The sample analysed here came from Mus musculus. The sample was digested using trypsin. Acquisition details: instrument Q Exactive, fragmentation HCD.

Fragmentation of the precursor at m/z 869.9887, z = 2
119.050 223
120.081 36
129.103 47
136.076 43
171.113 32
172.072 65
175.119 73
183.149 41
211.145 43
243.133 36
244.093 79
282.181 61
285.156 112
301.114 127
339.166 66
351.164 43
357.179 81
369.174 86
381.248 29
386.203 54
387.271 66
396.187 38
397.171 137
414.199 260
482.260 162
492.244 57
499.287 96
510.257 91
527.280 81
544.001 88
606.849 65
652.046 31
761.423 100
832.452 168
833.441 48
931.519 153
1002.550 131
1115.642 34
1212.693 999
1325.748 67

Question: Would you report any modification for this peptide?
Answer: Negative.

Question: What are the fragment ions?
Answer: y1 = 175.119 | y3 = 387.271 | y8 = 832.452 | y9 = 931.519 | y10 = 1002.550 | y11 = 1115.642 | y12 = 1212.693 | y12^2+ = 606.849 | b2 = 171.113 | b3 = 285.156 | b4 = 414.199 | b5 = 527.280 | b4-H2O = 396.187 | b4-NH3 = 397.171 | b5-NH3 = 510.257 | a4 = 386.203 | a5 = 499.287 | int GN = 172.072 | int LP-CO = 183.149 | int LP = 211.145 | int EL = 243.133 | int NE = 244.093 | int PLA = 282.181 | int GNE = 301.114 | int NEL-H2O = 339.166 | int NEL = 357.179 | int PLAV = 381.248

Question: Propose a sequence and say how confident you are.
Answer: LGNELPLAVASTADLVR
Match confidence: very high
Could also be: none

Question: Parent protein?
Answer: Ribosomal biogenesis protein LAS1L (Las1l, A2BE28), residues 65 to 81.

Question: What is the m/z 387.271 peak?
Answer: Ion y3 is the peak at m/z 387.271: the last 3 residues (LVR), charge 1+.